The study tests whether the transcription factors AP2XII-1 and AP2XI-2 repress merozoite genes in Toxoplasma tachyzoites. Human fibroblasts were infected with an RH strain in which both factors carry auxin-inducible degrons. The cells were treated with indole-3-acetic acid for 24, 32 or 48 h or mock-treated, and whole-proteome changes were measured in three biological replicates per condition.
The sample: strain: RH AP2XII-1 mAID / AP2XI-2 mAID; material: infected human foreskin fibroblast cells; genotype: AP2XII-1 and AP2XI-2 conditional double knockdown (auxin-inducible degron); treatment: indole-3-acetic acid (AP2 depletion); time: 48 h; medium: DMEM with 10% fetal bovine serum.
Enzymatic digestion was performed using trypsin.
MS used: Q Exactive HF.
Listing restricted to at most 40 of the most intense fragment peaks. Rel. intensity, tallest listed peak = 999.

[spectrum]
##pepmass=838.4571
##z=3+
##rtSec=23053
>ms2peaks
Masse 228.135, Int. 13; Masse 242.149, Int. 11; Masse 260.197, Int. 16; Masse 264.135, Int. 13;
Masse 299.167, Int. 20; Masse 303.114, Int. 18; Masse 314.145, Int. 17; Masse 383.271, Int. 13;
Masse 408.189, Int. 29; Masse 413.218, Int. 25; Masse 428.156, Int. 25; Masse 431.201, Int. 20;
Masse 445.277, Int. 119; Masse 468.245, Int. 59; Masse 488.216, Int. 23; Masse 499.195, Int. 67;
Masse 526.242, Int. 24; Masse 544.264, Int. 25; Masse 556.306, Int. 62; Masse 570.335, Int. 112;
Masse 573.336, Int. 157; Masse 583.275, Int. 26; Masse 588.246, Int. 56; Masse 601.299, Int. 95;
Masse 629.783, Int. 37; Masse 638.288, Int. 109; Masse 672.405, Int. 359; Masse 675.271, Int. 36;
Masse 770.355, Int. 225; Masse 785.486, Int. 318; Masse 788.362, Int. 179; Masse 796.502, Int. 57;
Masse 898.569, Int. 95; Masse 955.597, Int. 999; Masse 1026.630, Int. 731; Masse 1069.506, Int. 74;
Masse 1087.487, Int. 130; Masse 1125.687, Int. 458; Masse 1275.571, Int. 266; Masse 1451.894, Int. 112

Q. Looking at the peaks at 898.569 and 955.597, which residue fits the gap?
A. Taking the difference yields 57.028, in agreement with glycine (G), residue mass 57.021.

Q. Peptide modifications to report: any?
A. Yes, the peptide is modified: carbamidomethylation on C4.

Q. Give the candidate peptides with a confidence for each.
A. EGVC(cam)AASLPTTMGIVAGLLVQNALK
Conf.: 99%
Also possible: none

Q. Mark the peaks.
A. 260.197 y2, 445.277 y4, 573.336 y5, 672.405 y6, 785.486 y7, 898.569 y8, 955.597 y9, 1026.630 y10, 588.246 b6, 675.271 b7, 788.362 b8, 1275.571 b13, 556.306 y5-NH3, 428.156 b4-H2O, 499.195 b5-H2O, 770.355 b8-H2O, 1069.506 b11-H2O, 228.135 internal VQ, 242.149 internal AGL, 303.114 internal C(cam)AA, 314.145 internal QNA, 488.216 internal PTTMG, 601.299 internal PTTMGI

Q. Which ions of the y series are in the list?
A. y2, y4, y5, y6, y7, y8, y9 and y10.

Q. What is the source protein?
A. Ubiquitin-like modifier-activating enzyme 5 (BN1205_023830, A0A0F7V3Y5, Toxoplasma gondii), residues 244 to 268.

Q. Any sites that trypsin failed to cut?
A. No missed sites.

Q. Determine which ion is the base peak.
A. Assignment for m/z 955.597: y9, i.e. the last 9 residues (GLLVQNALK), charge 1+.